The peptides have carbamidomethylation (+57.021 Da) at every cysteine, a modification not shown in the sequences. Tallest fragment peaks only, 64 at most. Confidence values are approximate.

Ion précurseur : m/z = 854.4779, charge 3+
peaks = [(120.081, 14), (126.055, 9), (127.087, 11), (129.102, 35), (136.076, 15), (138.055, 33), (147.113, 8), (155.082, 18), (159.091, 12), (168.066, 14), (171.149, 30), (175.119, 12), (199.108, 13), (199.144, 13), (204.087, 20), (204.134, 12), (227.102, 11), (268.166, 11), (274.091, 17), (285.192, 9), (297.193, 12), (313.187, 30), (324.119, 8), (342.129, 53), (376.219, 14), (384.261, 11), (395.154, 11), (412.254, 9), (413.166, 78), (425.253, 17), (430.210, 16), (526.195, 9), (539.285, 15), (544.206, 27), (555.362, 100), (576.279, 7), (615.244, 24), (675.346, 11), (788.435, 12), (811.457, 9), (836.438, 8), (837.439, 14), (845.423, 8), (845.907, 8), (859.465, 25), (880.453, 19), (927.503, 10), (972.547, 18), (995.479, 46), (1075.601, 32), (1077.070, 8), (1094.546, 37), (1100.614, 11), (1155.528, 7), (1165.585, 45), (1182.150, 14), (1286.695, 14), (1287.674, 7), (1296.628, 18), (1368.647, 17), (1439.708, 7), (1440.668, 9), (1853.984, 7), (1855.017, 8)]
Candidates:
#1 VVGGVPAKPTQIQWQIALEENRK - almost certain
Matched intensity: 28%; Cleavages seen: 11 of 22; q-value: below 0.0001; From protein: trypsin (cfi, A0A8C4H1E1); Observed mass: 2560.412 Da; Order not shown by the fragments: P6-K8, P9-Q13, E19-R22
Assignments: 147.113 -> y1 | 675.346 -> y5 | 788.435 -> y6 | 859.465 -> y7 | 972.547 -> y8 | 1100.614 -> y9 | 1286.695 -> y10 | 1853.984 -> y15 | 927.503 -> y15++ | 1075.601 -> y18++ | 1182.150 -> y21++ | 199.144 -> b2 | 313.187 -> b4 | 412.254 -> b5 | 129.102 -> y1-H2O | 171.149 -> a2 | 285.192 -> a4 | 384.261 -> a5 | 268.166 -> internal VPA | 297.193 -> internal PAK | 159.091 -> imm(W)

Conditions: The sample derives from Dicentrarchus labrax. The sample: material: blood serum. The digest was prepared with trypsin. Mass spectrometer: Orbitrap Exploris 480.